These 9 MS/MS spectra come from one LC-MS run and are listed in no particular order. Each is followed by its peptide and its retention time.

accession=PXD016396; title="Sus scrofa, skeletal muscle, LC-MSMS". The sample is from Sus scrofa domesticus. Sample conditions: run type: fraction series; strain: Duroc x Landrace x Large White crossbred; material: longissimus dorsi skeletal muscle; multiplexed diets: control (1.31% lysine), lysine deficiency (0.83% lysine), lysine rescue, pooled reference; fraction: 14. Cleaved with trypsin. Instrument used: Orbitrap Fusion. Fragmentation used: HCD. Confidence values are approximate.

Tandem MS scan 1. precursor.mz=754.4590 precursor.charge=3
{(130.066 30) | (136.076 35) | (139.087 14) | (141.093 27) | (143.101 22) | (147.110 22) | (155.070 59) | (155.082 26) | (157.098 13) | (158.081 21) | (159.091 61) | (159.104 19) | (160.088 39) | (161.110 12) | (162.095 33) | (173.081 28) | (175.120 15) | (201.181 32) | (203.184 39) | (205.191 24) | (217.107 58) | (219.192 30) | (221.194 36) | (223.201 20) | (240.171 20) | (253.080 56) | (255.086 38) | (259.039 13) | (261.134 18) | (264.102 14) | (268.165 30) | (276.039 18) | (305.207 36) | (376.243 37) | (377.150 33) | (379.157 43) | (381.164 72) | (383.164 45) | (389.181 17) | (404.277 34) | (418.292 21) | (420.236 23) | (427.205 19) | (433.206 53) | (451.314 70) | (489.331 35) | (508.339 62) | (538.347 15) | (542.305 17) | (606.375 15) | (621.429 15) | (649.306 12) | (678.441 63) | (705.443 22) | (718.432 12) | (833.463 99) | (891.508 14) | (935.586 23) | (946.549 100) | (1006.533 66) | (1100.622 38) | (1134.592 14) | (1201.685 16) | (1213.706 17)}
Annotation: b6 946.549, b5 833.463, y1 451.314, y4 678.441, y2 508.339, b8 1100.622, b1 376.243, b2 489.331, int. LPG 268.165, y7 935.586, b9 1213.706, y3 621.429, b4 718.432
Peptide candidates:
#1 [iTRAQ8plex]-AITQDLPGLLGSLGLGK[iTRAQ8plex], high
Recorded at 68.1 min

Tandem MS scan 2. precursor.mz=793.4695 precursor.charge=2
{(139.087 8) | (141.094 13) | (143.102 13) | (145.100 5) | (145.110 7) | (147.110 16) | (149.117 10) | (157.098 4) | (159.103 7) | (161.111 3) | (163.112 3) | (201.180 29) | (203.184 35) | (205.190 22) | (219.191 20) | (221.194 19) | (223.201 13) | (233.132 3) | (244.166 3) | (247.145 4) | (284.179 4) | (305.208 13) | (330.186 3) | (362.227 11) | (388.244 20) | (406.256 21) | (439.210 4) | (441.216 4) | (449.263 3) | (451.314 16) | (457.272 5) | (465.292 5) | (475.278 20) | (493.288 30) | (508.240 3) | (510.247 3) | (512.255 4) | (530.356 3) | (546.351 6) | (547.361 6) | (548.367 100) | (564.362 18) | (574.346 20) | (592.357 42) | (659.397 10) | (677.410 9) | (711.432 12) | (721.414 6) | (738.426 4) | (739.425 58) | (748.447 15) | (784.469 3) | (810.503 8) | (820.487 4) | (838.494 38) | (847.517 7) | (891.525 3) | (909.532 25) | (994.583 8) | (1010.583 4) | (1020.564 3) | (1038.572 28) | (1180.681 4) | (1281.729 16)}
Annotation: y2 548.367, b4 739.425, b3 592.357, b5 838.494, b2 493.288, b7 1038.572, b6 909.532, b1 406.256, b2-H2O 475.278, b3-H2O 574.346, a3 564.362, y1 451.314, y4 748.447, a4 711.432, y3-H2O 659.397, y3 677.410, y6 994.583, a5 810.503, y5 847.517, b4-H2O 721.414, a2 465.292, y8 1180.681, a7 1010.583, int. VF 247.145, b5-H2O 820.487, prec-H2O²⁺ 784.469, y2-H2O 530.356, b7-H2O 1020.564, b6-H2O 891.525
Peptide candidates:
#1 [iTRAQ8plex]-TSVFVAEPK[iTRAQ8plex], high
Recorded at 41.4 min

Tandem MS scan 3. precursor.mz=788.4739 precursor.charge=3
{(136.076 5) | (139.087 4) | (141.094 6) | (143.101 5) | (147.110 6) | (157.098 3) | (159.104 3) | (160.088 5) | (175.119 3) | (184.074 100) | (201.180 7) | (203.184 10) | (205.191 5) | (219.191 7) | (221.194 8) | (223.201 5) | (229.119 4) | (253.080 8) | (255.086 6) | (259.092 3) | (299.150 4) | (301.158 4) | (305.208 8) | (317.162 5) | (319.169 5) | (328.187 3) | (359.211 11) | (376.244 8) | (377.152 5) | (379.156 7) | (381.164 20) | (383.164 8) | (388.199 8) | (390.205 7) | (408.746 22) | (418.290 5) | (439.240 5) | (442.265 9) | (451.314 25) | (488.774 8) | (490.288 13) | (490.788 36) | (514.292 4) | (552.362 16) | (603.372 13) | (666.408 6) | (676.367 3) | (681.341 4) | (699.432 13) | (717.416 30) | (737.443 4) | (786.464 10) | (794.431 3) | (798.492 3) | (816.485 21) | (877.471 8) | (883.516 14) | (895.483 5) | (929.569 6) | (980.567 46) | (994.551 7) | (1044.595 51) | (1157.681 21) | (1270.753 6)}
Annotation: b7 1044.595, y6 980.567, y6²⁺ 490.788, b4 717.416, y1 451.314, b5 816.485, b8 1157.681, y2 552.362, y5 883.516, b2 490.288, b3 603.372, y3 699.432, y4 786.464, y5²⁺ 442.265, b1 376.244, b9 1270.753, b6 929.569, int. LD 229.119, int. VLD 328.187
Peptide candidates:
#1 [iTRAQ8plex]-ANINVLDLIIPPSFTK[iTRAQ8plex], high
Recorded at 68.1 min

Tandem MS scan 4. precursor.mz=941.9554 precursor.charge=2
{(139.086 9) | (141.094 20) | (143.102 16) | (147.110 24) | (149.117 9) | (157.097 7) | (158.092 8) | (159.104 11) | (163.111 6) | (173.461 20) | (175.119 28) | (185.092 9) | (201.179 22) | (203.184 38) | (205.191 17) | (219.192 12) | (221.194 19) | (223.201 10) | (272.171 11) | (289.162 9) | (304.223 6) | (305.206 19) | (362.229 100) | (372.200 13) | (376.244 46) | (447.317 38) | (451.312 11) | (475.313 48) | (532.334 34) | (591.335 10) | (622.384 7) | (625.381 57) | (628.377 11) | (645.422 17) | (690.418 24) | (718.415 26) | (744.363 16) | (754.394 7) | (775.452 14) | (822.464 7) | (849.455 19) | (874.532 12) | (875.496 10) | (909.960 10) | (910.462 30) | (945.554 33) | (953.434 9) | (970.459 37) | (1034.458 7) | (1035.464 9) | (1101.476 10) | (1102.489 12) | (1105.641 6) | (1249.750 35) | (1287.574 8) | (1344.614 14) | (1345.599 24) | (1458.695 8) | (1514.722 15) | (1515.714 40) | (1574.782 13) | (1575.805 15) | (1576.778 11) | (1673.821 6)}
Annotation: b1 362.229, b2 475.313, a2 447.317, y9-CH4SO 970.459, b3 532.334, y1 175.119, b4 718.415, a4 690.418, b5 849.455, y7-CH4SO 744.363, y3-CH4SO 372.200, prec-CH4SO²⁺ 909.960, y2 289.162, y9 M+1 1035.464, y11-CH4SO 1287.574, y1-NH3 158.092, y9 1034.458
Peptide candidates:
#1 [iTRAQ8plex]-GIGWMPEGSVEM[Oxidation]NR, high
Recorded at 50.6 min

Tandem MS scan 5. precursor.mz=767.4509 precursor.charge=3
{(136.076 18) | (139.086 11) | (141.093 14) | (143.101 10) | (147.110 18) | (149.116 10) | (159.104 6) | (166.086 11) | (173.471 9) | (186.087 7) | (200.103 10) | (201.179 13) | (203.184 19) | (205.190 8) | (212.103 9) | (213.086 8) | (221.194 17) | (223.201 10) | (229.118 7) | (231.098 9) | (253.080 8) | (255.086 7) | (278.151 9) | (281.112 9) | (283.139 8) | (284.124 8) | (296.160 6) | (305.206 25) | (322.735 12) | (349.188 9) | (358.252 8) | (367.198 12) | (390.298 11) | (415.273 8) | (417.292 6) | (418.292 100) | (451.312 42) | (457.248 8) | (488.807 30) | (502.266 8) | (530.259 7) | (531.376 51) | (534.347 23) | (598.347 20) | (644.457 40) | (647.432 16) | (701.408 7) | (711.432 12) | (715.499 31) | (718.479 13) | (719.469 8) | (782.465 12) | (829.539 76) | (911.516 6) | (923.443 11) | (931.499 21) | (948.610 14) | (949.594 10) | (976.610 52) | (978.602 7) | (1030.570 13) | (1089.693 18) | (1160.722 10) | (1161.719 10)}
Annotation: b1 418.292, b5 829.539, b6 976.610, b2 531.376, y1 451.312, b3 644.457, b4 715.499, y2-CH4SO 534.347, y2 598.347, b7 1089.693, y3-CH4SO 647.432, a6 948.610, y3 711.432, y4 782.465, a1 390.298, int. AQ 200.103, b8 M+1 1161.719, b8 1160.722, int. TE 231.098, int. TE-H2O 213.086, int. AN 186.087, y5 911.516
Peptide candidates:
#1 [iTRAQ8plex]-ILLANFLAQTEALM[Oxidation]K[iTRAQ8plex], high
Recorded at 67.5 min

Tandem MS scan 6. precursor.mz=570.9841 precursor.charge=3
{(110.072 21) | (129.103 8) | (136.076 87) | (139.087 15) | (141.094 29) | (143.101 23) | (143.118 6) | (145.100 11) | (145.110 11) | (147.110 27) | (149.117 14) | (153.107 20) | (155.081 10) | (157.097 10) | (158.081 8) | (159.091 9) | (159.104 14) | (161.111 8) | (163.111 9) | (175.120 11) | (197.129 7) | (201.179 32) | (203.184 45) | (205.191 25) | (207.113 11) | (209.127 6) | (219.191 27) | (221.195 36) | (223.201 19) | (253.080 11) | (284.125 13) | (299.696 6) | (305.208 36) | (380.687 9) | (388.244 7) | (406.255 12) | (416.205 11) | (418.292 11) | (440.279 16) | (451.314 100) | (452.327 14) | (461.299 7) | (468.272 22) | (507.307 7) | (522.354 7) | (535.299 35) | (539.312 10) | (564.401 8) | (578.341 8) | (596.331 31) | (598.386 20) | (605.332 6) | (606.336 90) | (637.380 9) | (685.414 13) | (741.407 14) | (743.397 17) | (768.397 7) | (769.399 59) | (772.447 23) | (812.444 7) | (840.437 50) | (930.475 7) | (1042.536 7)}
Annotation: y1 451.314, b3 606.336, immonium Y 136.076, b4 769.399, b5 840.437, b2 535.299, y4 772.447, y2 598.386, a4 741.407, y3 685.414, b1 406.255, a3 578.341, a2 507.307, a5 812.444, y2²⁺ 299.696
Peptide candidates:
#1 [iTRAQ8plex]-TEAYAVSSFK[iTRAQ8plex], high
Recorded at 45.9 min

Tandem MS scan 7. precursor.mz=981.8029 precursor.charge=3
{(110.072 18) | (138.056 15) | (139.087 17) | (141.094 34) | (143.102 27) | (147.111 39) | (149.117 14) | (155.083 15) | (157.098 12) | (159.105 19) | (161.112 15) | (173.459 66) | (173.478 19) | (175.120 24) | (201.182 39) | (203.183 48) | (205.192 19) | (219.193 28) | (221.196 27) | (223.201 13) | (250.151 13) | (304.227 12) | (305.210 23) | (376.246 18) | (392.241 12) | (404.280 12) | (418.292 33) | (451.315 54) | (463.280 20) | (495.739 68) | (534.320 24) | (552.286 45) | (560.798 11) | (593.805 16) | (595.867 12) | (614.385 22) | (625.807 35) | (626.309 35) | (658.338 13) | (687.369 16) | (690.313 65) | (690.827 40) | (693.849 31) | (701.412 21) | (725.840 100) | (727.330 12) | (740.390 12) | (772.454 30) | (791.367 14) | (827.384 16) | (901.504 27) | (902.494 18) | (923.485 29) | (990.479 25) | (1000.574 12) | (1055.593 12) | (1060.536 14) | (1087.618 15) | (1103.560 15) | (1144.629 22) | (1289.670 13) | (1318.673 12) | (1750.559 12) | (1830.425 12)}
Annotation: b11²⁺ 725.840, b7²⁺ 495.739, b10²⁺ 690.313, y1 451.315, b8²⁺ 552.286, b9²⁺ M+1 626.309, b9²⁺ 625.807, y4 772.454, y5 901.504, b7 990.479, intact tag 305.210, y8 1144.629, y2 614.385, y3 701.412, b2 463.280, b1 376.246, immonium H 110.072, b4 687.369, b8 1103.560, b12²⁺ 791.367, y6 1000.574
Peptide candidates:
#1 [iTRAQ8plex]-ASSHSTDLM[Oxidation]EAMAM[Oxidation]GSVEASYK[iTRAQ8plex], fairly high
Recorded at 46.1 min

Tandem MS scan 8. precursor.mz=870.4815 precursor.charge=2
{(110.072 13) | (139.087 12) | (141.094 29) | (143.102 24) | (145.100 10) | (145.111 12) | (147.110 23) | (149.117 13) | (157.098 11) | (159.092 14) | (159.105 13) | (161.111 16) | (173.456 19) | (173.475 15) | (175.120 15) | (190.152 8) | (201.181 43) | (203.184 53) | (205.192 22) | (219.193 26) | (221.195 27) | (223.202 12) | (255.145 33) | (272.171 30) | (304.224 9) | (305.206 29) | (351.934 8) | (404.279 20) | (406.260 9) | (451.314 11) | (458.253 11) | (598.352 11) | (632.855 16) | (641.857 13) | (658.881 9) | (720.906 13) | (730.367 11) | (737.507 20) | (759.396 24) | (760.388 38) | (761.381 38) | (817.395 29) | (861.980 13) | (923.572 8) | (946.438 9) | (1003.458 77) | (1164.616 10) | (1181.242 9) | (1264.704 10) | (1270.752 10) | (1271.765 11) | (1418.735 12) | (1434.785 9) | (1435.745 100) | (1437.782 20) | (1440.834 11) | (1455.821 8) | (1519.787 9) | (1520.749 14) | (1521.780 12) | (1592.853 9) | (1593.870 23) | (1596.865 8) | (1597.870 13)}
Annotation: y9 1003.458, y2-NH3 255.145, y2 272.171, y7 817.395, b1 737.507, b7-H2O²⁺ 632.855, y1 175.120, immonium W 159.092, prec-NH3²⁺ 861.980, b7²⁺ 641.857, y6 730.367, y3 458.253, b6²⁺ 598.352, b7-H2O 1264.704, y8 946.438, b3 923.572
Peptide candidates:
#1 [iTRAQ8plex]-K[iTRAQ8plex]GESGQSWPR, high
Recorded at 24.5 min

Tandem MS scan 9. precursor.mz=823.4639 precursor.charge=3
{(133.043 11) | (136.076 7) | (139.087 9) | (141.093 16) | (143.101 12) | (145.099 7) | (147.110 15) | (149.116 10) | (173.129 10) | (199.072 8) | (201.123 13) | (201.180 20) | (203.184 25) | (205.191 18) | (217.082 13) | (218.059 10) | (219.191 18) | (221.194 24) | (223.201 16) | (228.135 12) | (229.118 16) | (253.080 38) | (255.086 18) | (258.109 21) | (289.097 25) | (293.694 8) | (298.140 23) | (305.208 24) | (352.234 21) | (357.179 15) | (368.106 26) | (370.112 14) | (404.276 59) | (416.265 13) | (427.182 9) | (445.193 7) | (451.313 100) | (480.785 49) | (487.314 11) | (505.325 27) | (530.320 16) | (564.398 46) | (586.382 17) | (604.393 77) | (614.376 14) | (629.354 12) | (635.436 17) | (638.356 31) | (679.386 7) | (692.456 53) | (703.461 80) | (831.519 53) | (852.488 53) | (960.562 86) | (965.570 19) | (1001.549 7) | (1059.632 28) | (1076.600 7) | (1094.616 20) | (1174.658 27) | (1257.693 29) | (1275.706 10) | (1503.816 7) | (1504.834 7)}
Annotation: y1 451.313, b6 960.562, b4 703.461, b3 604.393, b1 404.276, y5 852.488, b5 831.519, y4 692.456, y2 564.398, b9-H2O 1257.693, b7 1059.632, b8 1174.658, b2 505.325, int. C[Carbamidomethyl]GA 289.097, int. QE 258.109, y7 1094.616, y6 965.570, y3 635.436, b3-H2O 586.382, int. EV 229.118, int. DT 217.082, int. TV 201.123, int. VQ 228.135, b2-H2O 487.314, immonium C(cam) 133.043, b9 1275.706, int. C[Carbamidomethyl]G 218.059, int. TV-CO 173.129, int. DT-H2O 199.072, int. EVDT 445.193, b11 1503.816, y7-H2O 1076.600
Peptide candidates:
#1 [iTRAQ8plex]-VTVVQEVDTVEIC[Carbamidomethyl]GALK[iTRAQ8plex], high
Recorded at 62.5 min